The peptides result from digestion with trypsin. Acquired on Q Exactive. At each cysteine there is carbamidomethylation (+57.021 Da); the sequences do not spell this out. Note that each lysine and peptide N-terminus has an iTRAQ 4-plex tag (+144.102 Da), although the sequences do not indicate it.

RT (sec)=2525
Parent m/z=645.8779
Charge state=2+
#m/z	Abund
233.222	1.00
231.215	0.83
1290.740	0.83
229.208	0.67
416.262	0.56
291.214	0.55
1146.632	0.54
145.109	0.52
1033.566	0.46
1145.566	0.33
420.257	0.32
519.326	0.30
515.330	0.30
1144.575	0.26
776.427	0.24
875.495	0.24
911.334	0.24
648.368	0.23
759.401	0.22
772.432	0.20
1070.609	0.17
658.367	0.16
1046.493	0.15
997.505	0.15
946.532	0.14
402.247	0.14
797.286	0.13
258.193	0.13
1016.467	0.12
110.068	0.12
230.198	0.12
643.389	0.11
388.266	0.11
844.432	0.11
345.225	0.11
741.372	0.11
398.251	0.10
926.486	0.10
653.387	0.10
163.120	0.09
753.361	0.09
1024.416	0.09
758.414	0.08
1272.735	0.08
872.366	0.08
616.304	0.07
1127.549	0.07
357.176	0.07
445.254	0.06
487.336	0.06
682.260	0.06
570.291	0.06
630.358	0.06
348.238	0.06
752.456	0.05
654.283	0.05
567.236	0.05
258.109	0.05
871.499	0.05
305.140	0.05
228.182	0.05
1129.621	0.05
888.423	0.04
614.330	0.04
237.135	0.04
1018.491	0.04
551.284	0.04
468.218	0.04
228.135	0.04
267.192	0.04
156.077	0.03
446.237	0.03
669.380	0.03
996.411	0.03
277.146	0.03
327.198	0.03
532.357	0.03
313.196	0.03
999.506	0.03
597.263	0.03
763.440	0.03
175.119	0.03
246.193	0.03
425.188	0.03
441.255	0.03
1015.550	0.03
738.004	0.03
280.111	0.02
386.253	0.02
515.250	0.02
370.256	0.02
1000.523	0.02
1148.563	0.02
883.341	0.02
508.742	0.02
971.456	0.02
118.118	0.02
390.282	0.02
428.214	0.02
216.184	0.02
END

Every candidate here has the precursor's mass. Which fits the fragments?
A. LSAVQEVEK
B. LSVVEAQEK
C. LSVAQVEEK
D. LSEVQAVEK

Option A, LSAVQEVEK.

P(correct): 0.99
Fragment assignments: 145.109: tag ion, 230.198: a1, 258.193: b1, 291.214: y1, 345.225: b2, 357.176: int. VQE, 388.266: a3, 398.251: b3-H2O, 402.247: y2-H2O, 416.262: b3, 420.257: y2, 428.214: int. AVQE, 487.336: a4, 515.330: b4, 519.326: y3, 630.358: y4-H2O, 643.389: b5, 648.368: y4, 758.414: y5-H2O, 759.401: y5-NH3, 772.432: b6, 776.427: y5, 871.499: b7, 875.495: y6, 946.532: y7, 1015.550: y8-H2O, 1033.566: y8, 1290.740: precursor